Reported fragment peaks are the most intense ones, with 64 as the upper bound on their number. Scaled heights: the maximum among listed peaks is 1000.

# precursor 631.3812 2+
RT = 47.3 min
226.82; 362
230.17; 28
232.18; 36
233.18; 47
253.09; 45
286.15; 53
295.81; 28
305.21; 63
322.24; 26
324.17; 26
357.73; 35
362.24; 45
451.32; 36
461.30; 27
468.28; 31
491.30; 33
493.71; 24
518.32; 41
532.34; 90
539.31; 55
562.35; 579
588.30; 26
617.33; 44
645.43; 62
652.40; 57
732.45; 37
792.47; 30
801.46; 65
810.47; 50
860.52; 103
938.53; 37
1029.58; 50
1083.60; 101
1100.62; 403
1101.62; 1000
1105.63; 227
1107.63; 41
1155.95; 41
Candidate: [TMTpro]-GVALSAGVQR
Confidence: 90%
Mods: a TMTpro tag on the N-terminus
Elemental formula: C48[13C]7H97N15[15N]2O16
Calculated mass: 1260.7475 Da
Error: +0.3 ppm
Explained intensity: 14%
Cleavages seen: 6 of 9
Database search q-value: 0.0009
Measured neutral mass: 1260.748 Da
Order not fixed by the main ion series: A6-G7, V8-R10
Annotation:
617.33,y(6)+
801.46,y(8)+
362.24,b(1)+
461.30,b(2)+
532.34,b(3)+
645.43,b(4)+
732.45,b(5)+
860.52,b(7)+
286.15,y(2)-NH3+
305.21,whole tag

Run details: Peptides were generated by digestion with trypsin. The mass spectrometer was Orbitrap Fusion Lumos.